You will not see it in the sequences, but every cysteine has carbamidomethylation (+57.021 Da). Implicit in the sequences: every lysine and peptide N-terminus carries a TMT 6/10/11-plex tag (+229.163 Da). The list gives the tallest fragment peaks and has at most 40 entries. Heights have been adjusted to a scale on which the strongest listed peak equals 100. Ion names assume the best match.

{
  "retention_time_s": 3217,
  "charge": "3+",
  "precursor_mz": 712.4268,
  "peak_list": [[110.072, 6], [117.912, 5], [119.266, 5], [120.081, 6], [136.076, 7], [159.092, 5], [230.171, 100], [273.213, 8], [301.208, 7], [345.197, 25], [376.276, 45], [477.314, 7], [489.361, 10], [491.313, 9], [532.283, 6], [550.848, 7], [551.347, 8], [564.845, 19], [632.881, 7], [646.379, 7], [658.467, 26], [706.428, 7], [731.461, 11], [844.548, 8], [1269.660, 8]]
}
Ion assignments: 120.081 -> Imm-F, 136.076 -> Imm-Y, 230.171 -> tag ion, 273.213 -> a1, 301.208 -> b1, 376.276 -> y1, 489.361 -> y2, 491.313 -> b5^2, 564.845 -> b6^2, 646.379 -> b7^2, 658.467 -> b2, 706.428 -> precursor-H2O^3, 731.461 -> y4, 844.548 -> y5
Proposed sequence: AKPPEFYINQIK (confidence 0.99)
Modifications: only the fixed ones | Elemental formula: C93[13C]12H166N19[15N]3O24 | Calculated mass: 2134.2759 Da | Bond coverage: 8 of 11

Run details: Sample source (organism): Danio rerio. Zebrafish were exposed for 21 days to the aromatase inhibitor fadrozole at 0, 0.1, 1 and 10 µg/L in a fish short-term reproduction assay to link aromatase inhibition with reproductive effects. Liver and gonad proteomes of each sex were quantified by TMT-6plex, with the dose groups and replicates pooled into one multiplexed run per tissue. Experimental condition: material: liver; time: 21 days exposure. Protease used: trypsin. The peptides were measured on Q Exactive.